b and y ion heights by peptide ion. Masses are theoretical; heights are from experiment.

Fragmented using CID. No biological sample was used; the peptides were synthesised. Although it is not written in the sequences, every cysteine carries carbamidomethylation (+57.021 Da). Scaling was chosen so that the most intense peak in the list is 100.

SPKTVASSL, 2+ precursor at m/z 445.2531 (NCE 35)
132.1019	14	y1
185.0921	4	b2
207.6210	1	b4^2
219.1339	63	y2
257.1552	1	b5^2
292.6738	2	b6^2
306.1660	23	y3
313.1870	8	b3
336.1898	3	b7^2
353.2107	12	y7^2
377.2031	14	y4
379.7058	37	b8^2
401.7371	11	y8^2
414.2347	5	b4
476.2715	3	y5
513.3031	31	b5
577.3192	7	y6
584.3402	78	b6
671.3723	100	b7
705.4141	10	y7
758.4043	100	b8
802.4669	1	y8

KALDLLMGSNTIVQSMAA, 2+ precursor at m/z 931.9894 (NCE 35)
292.1326	2	y3
313.2234	3	b3
379.1646	5	y4
428.2504	7	b4
465.2599	1	b9^2
507.2231	13	y5
522.2813	1	b10^2
541.3344	16	b5
606.2916	20	y6
629.3472	4	b12^2
654.4185	37	b6
678.8814	3	b13^2
719.3756	6	y7
742.9107	9	b14^2
785.4590	58	b7
786.4267	76	b15^2
820.4233	12	y8
842.4804	35	b8
851.9470	17	b16^2
887.4655	100	b17^2
929.5125	1	b9
934.4662	1	y9
1021.4983	4	y10
1043.5554	9	b10
1078.5198	22	y11
1144.6030	14	b11
1209.5602	22	y12
1257.6871	58	b12
1322.6443	9	y13
1356.7555	46	b13
1435.7284	2	y14
1484.8141	19	b14
1550.7552	2	y15
1571.8462	6	b15
1663.8394	1	y16
1702.8866	1	b16
1734.8765	1	y17

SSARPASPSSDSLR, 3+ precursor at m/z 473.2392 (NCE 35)
175.0713	6	b2
175.1190	6	y1
201.6084	1	b4^2
246.1084	1	b3
250.1348	1	b5^2
285.6534	2	b6^2
288.2030	1	y2
289.1506	2	y5^2
329.1694	23	b7^2
332.6667	1	y6^2
375.2350	6	y3
377.6957	10	b8^2
381.1931	100	y7^2
402.2096	3	b4
421.2118	22	b9^2
424.7090	6	y8^2
460.2276	1	y9^2
464.7278	7	b10^2
490.2620	10	y4
508.7540	2	y10^2
522.2413	2	b11^2
565.7573	2	b12^2
570.2994	6	b6
577.2940	20	y5
586.8046	6	y11^2
622.2993	44	b13^2
622.3231	44	y12^2
657.3315	59	b7
664.3260	10	y6
754.3842	1	b8
761.3788	8	y7
841.4163	1	b9
848.4108	1	y8
919.4479	1	y9
928.4483	1	b10
1016.5007	1	y10

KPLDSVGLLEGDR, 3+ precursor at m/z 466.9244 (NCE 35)
145.5766	1	y2^2
170.1232	1	b3^2
174.0873	1	y3^2
175.1190	3	y1
226.1550	1	b2
238.6086	4	y4^2
271.1526	1	b5^2
290.1459	4	y2
295.1506	40	y5^2
339.2391	4	b3
347.1674	76	y3
349.1976	3	b7^2
351.6927	6	y6^2
380.2034	14	y7^2
429.7376	1	y8^2
454.2660	7	b4
462.2816	1	b9^2
473.2536	1	y9^2
476.2100	100	y4
526.8030	58	b10^2
530.7671	1	y10^2
541.2980	3	b5
555.3137	5	b11^2
587.3091	1	y11^2
589.2940	37	y5
612.8271	2	b12^2
635.8355	1	y12^2
640.3665	11	b6
697.3879	9	b7
702.3781	1	y6
759.3995	4	y7
810.4720	31	b8
858.4680	1	y8
923.5560	4	b9
945.5000	1	y9
1052.5986	1	b10

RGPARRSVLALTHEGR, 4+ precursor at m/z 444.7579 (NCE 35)
156.0949	3	b3^2
166.7522	1	y4^3
175.1190	15	y1
180.1118	1	b5^3
181.0951	2	y3^2
200.4347	1	y5^3
214.1299	3	b2
232.1404	79	y2
232.1455	79	b6^3
238.1294	12	y6^3
249.6246	77	y4^2
261.1562	10	b7^3
269.6641	10	b5^2
294.1790	7	b8^3
299.5031	2	y8^3
300.1484	39	y5^2
311.1826	2	b3
331.8737	18	b9^3
347.7146	17	b6^2
355.5527	46	b10^3
356.6905	21	y6^2
361.1830	77	y3
361.5366	77	y10^3
382.2197	18	b4
391.2306	17	b7^2
392.2090	8	y7^2
393.2474	86	b11^3
413.5703	28	y11^3
426.9300	84	b12^3
440.7648	1	b8^2
448.7511	6	y8^2
465.6040	5	y12^3
472.6163	53	b13^3
489.2831	19	y13^3
497.3069	13	b9^2
498.2419	100	y4
498.2853	100	y9^2
521.6340	20	y14^3
532.8254	50	b10^2
534.6376	23	b15^3
540.6411	47	y15^3
541.8013	11	y10^2
589.3674	70	b11^2
599.2896	51	y5
619.8518	10	y11^2
694.4219	5	b6
708.4208	4	b13^2
712.3737	11	y6
781.4540	1	b7
781.9473	1	y14^2
783.4108	5	y7
810.4581	1	y15^2
896.4948	1	y8
995.5632	1	y9
1064.6436	1	b10
1082.5953	1	y10

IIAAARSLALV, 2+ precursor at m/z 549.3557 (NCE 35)
227.1754	8	b2
231.1703	11	y2
298.2125	4	b3
302.2074	8	y3
342.2136	1	b7^2
365.2345	1	y7^2
369.2496	2	b4
398.7556	3	b8^2
415.2915	2	y4
434.2742	32	b9^2
436.2716	4	y9^2
440.2867	2	b5
490.8162	100	b10^2
492.8137	3	y10^2
502.3235	4	y5
596.3879	7	b6
658.4246	3	y6
683.4199	4	b7
729.4617	7	y7
796.5040	36	b8
800.4988	6	y8
867.5411	57	b9
871.5359	39	y9
980.6251	9	b10
984.6201	1	y10

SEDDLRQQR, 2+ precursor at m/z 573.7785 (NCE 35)
175.1190	6	y1
217.0819	3	b2
294.1722	1	y4^2
303.1775	3	y2
332.1089	2	b3
350.7143	100	y5^2
358.6641	1	b6^2
408.2278	38	y6^2
431.2361	10	y3
447.1358	2	b4
465.7412	33	y7^2
486.7227	2	b8^2
530.2625	6	y8^2
587.3372	2	y4
700.4213	1	y5
716.3210	5	b6
815.4482	1	y6
844.3795	2	b7
930.4752	1	y7
972.4381	9	b8
1059.5178	1	y8

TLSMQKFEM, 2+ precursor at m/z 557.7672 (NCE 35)
215.1390	23	b2
279.1009	6	y2
302.1711	6	b3
345.1862	1	b6^2
407.1853	1	y6^2
418.7204	2	b7^2
426.1693	8	y3
433.2115	3	b4
450.7013	13	y7^2
483.2417	25	b8^2
507.2434	6	y8^2
561.2701	1	b5
682.3229	14	y5
689.3651	5	b6
813.3633	10	y6
836.4335	19	b7
900.3954	100	y7
965.4761	42	b8
1013.4794	1	y8

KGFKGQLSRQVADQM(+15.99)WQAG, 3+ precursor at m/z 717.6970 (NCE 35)
231.1472	1	b4^2
275.1350	3	y3
333.1921	2	b3
380.2292	1	b7^2
423.7452	1	b8^2
461.2143	5	y4
461.2871	5	b4
518.3085	1	b5
565.8251	6	b10^2
608.2497	6	y5
615.3593	27	b11^2
646.3671	4	b6
650.8779	31	b12^2
653.3038	18	y11^2
696.8199	16	y12^2
708.3913	49	b13^2
736.3083	6	y6
753.3619	1	y13^2
759.4512	3	b7
772.4206	13	b14^2
817.3912	1	y14^2
845.9019	90	y15^2
845.9383	90	b15^2
846.4832	90	b8
851.3352	3	y7
909.9494	3	y16^2
922.3723	4	y8
938.9780	100	b16^2
983.4836	1	y17^2
1002.5844	1	b9
1003.0073	73	b17^2
1011.9943	15	y18^2
1021.4407	1	y9
1038.5258	1	b18^2
1130.6429	1	b10
1149.4994	1	y10
1229.7113	1	b11
1305.6005	1	y11
1415.7754	1	b13